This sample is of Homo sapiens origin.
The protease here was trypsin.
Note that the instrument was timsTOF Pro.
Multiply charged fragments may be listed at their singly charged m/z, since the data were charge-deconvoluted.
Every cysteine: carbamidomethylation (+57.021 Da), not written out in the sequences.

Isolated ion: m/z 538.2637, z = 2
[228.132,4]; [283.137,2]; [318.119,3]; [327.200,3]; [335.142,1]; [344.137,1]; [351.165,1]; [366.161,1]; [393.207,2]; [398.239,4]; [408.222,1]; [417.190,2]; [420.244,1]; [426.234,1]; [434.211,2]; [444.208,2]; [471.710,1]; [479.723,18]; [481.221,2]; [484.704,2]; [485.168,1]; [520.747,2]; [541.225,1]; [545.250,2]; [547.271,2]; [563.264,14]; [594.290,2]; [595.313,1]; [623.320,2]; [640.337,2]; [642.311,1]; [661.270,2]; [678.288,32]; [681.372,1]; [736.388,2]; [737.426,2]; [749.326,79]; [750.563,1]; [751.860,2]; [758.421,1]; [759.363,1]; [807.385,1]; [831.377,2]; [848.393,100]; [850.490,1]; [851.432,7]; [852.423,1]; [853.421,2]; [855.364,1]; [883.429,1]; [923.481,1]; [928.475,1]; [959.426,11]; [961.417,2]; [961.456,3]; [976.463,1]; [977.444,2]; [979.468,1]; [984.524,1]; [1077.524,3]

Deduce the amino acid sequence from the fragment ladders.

Precursor record: m/z 538.2637 | charge 2+ | neutral mass 1074.513 Da.

y series read C-terminus first; origin at water plus a proton (19.018):
y? 434.211: +415.193 = an unresolved gap
y? 563.264: +129.053 = E
y? 678.288: +115.024 = D
y? 749.326: +71.038 = A
y? 848.393: +99.067 = V
y? 976.463: +128.070 = Q
From the final y ion to the whole peptide (MH+): 99.06 = V

For the b series, read from the N-terminus and start from a proton (1.007):
b2 228.132: +227.125 = a gap (could be A + R, or L/I + N, or Q + V, in either order)
b3 327.200: +99.068 = V
b4 398.239: +71.039 = A
b6 642.311: +244.072 = a gap (could be D + E, or M(+15.99) + P, in either order)
The whole peptide (MH+ - H2O) lies 415.20 above the last b ion, matching an unresolved gap

So far the sequence reads VQVADE<415.193>, with masses in place of the unread parts.

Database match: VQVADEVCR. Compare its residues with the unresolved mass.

415.193 = VC[Carbamidomethyl]R (calculated 415.200)
The whole peptide comes to 1074.513 Da, against 1074.513 measured.

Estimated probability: 0.99
Peaks accounted for: 848.393 is y7, 749.326 is y6, 678.288 is y5, 479.723 is y8-H2O^2, 563.264 is y4, 959.426 is y8-NH3, 228.132 is b2, 398.239 is b4, 327.200 is b3, 318.119 is y2-NH3, 545.250 is y4-H2O, 434.211 is y3, 661.270 is y5-NH3, 417.190 is y3-NH3, 831.377 is y7-NH3, 976.463 is y8, 366.161 is y6-H2O^2, 642.311 is b6